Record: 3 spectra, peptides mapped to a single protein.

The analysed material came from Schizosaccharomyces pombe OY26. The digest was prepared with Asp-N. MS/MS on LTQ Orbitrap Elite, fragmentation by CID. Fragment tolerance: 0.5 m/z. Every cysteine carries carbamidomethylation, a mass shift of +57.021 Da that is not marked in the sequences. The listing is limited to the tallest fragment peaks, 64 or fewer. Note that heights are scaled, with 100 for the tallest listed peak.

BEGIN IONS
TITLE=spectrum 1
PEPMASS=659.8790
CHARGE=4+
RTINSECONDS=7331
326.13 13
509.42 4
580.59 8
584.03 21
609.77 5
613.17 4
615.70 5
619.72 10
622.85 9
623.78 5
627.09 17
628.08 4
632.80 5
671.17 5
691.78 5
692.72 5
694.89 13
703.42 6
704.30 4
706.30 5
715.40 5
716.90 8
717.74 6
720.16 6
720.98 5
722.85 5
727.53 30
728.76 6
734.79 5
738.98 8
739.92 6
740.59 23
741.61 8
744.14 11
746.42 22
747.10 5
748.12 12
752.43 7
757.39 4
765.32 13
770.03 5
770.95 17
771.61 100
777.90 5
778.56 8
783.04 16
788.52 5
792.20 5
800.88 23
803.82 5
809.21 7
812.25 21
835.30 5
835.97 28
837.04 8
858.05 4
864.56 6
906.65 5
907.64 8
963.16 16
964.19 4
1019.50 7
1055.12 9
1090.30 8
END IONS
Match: DPIPNIRFNVAKAFEVLKPVLAAGG
Match confidence: confident
Assigned peaks:
mz,ion
771.61,y22^3
584.03,b10^2
963.16,b17^2
326.13,b3
619.72,b11^2

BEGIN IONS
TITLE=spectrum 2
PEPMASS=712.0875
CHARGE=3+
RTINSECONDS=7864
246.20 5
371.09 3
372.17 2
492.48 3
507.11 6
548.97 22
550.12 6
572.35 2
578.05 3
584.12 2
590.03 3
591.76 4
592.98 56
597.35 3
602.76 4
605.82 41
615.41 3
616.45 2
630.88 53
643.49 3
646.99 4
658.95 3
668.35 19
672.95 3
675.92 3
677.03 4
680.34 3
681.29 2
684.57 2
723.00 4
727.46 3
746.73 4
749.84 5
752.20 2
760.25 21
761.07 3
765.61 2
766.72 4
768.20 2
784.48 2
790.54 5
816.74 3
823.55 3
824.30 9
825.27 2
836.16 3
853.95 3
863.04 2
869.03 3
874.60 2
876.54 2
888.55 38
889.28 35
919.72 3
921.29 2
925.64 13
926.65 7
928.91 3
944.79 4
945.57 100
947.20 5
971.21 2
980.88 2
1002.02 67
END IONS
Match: DKRIVLEEIIPVIQELIN
Match confidence: confident
Assigned peaks:
mz,ion
1002.02,b17^2
592.98,b15^3
605.82,b10^2
888.55,b15^2
548.97,b9^2
760.25,b13^2
668.35,b17^3 or y17-NH3^3
925.64,y8
824.30,b14^2
926.65,y8+i
246.20,y2

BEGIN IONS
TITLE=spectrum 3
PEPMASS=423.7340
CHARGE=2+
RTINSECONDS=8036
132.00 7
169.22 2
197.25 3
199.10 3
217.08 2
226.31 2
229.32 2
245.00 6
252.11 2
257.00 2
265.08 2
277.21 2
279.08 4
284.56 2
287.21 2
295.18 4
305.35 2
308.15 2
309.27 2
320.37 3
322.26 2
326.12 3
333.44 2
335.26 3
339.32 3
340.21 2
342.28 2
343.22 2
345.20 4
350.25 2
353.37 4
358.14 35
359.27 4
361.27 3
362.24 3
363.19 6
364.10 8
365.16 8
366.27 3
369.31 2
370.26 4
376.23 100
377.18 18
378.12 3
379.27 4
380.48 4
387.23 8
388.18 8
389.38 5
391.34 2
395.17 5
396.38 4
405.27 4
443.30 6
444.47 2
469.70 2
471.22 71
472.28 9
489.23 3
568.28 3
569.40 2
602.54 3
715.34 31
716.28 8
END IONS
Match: DELIPFL
Match confidence: confident
Assigned peaks:
mz,ion
376.23,y3
471.22,b4
358.14,b3
715.34,b6
377.18,y3+i
472.28,b4+i
716.28,b6+i
132.00,y1
245.00,b2
359.27,b3+i
279.08,y2
568.28,b5
489.23,y4
217.08,a2

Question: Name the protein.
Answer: Protein phosphatase PP2A regulatory subunit A (paa1, Q9UT08).

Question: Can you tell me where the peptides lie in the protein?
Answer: DELIPFL (49-55), DKRIVLEEIIPVIQELIN (316-333), DPIPNIRFNVAKAFEVLKPVLAAGG (529-553).

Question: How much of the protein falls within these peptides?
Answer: Coverage = 50/590 residues = 8%.